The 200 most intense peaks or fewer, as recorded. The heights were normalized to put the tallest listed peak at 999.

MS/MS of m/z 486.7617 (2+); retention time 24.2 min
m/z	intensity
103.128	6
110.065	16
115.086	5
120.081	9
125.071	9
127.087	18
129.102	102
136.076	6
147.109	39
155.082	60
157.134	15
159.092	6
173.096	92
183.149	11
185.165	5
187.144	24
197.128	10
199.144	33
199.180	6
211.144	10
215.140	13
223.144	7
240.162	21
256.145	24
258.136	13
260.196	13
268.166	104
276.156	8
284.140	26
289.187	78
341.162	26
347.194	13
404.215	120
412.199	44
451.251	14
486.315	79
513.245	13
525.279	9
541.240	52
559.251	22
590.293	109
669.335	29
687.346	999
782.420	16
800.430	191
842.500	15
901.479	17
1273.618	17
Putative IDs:
1. ATLPWGAEK (99%)
PTMs: none
Calculated mass: 971.5076 Da
Error: +1.2 ppm
Backbone bonds with an ion: 7 of 8
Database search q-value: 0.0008
Precursor neutral mass: 971.509 Da
Peak annotations:
y(6) 687.346
y(7) 800.430
y(4) 404.215
y(5) 590.293
b(3)-H2O 268.166
y(1)-H2O 129.102
b(2) 173.096
b(2)-H2O 155.082
internal-PWGAE 541.240
internal-PWGA 412.199
y(6)-H2O 669.335
internal-PWG 341.162
internal-PW 284.140
internal-TL-CO 187.144
internal-PW-CO 256.145
y(8) 901.479
y(7)-H2O 782.420
y(3) 347.194
internal-TL 215.140
internal-LP-CO 183.149
internal-TL-H2O 197.128
internal-LP 211.144
y(2) 276.156
imm. W 159.092

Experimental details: The peptides result from digestion with trypsin.